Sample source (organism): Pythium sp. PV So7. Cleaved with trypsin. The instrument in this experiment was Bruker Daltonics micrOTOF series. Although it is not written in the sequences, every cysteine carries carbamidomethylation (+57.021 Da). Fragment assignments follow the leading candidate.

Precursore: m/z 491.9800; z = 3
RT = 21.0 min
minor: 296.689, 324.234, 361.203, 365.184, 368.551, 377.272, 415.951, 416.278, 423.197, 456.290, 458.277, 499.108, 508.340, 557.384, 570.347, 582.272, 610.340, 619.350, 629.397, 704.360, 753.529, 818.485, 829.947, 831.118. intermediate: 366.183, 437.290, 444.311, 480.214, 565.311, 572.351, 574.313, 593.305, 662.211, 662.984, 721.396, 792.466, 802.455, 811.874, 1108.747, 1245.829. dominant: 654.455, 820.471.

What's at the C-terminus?
That is lysine (K).

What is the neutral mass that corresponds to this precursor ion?
1472.918 Da [(m/z − 1.00728) × 3].

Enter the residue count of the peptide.
Residue count: 14.

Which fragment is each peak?
b7++ (361.20); b3 (366.18); y7++ (377.27); b4 (423.20); y4 (444.31); b5 (480.21); a6 (565.31); b11++ (572.35); b6 (593.31); y6 (654.46); b7-NH3 (704.36); b7 (721.40); y7 (753.53); b8-H2O (802.46); b8 (820.47); y11 (1108.75); y12 (1245.83)

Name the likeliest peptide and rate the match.
DIHGGIKVPILIAK
Conf.: 0.99
Alternatives: none

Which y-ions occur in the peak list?
y4, y6, y7, y11 and y12.

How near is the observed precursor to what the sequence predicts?
The mass error is +7.0 ppm, as the calculated m/z is 491.9766.

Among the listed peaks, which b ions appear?
b3, b4, b5, b6, b7, b8 and b11.